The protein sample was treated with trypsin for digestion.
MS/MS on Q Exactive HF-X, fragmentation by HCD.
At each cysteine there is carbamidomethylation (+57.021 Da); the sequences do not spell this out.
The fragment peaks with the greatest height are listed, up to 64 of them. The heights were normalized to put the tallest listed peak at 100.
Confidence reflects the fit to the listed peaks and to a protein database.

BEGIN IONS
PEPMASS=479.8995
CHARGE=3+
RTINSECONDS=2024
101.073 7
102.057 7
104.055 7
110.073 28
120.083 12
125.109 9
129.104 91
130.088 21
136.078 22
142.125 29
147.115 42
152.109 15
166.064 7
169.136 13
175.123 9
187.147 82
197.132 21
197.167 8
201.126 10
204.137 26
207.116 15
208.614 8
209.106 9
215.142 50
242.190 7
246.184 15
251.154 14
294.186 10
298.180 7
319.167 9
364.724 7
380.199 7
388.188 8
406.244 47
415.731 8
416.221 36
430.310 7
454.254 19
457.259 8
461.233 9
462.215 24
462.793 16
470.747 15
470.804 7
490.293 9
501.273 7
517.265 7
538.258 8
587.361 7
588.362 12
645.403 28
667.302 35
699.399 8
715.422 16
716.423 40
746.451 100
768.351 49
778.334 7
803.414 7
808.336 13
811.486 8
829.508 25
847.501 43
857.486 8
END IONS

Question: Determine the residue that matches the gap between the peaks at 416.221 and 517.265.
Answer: The gap equals 101.044 and corresponds to threonine (T), which has a residue mass of 101.048.

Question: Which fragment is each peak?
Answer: 110.073 = Imm-H | 129.104 = y1-H2O | 130.088 = y1-NH3 | 136.078 = Imm-Y | 147.115 = y1 | 204.137 = y2 | 207.116 = a2 | 208.614 = y4^2 | 319.167 = y3 | 416.221 = y4 | 517.265 = y5 | 808.336 = b7

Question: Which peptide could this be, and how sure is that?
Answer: AYAHYSDLTPDGK [confident, 99%]

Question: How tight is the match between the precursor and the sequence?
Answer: From the calculated m/z, 479.8930, an error of +13.5 ppm follows.

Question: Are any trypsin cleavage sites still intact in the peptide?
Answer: No site was missed.

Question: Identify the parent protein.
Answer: 6-phosphogluconolactonase (CNY62_03830, A0A1D2L2R4, Brochothrix thermosphacta), residues 146 to 158 (shared; other genes: 1).

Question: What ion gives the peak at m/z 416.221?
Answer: m/z 416.221, ion y4, the last 4 residues (PDGK), charge 1+.